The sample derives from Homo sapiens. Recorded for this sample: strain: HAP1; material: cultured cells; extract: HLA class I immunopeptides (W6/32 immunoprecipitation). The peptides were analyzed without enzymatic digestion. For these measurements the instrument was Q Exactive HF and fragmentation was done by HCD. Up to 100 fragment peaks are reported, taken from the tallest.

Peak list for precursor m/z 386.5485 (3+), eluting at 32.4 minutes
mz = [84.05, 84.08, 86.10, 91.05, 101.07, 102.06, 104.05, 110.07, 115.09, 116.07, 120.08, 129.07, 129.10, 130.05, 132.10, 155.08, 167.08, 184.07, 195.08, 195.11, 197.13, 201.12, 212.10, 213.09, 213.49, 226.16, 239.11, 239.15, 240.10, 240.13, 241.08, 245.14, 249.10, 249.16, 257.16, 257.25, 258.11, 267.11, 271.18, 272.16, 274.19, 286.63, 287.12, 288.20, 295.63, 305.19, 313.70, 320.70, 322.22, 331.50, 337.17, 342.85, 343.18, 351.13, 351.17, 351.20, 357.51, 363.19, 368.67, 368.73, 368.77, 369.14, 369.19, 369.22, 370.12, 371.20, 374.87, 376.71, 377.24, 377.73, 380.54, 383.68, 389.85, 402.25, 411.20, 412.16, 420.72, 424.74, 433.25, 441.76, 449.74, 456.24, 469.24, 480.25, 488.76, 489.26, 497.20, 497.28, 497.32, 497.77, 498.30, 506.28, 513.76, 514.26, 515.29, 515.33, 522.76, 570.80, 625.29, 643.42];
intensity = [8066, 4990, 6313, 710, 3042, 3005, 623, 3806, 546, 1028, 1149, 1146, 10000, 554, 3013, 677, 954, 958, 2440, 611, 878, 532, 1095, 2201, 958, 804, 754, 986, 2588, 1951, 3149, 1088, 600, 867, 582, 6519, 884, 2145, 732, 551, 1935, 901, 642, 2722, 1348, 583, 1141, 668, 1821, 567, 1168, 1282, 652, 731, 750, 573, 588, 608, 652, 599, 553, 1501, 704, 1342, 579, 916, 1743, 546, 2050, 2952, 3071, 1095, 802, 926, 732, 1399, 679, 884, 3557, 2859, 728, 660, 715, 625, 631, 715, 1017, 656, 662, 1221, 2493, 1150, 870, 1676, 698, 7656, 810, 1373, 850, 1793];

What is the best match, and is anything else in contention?
QEEQKQVRL
Confidence in the match: 0.99

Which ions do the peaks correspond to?
mz,ion
84.05,imm E-18
84.08,imm K-17
86.10,imm L/I
101.07,a1
102.06,imm E
132.10,y1
240.10,b2-18
241.08,b2-17
258.11,b2
271.18,y2-17
288.20,y2
313.70,y5-17^2
322.22,y5^2
369.14,b3-18
370.12,b3-17
377.73,y6-17^2
380.54,parent-18^3
441.76,y7-18^2
497.20,b4-18
497.32,y4-18
498.30,y4-17
506.28,y8-18^2
514.26,internal EQKQ
515.29,y8^2
515.33,y4
625.29,b5-18
643.42,y5

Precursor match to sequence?
With a calculated m/z of 386.5473, the error comes to +3.1 ppm.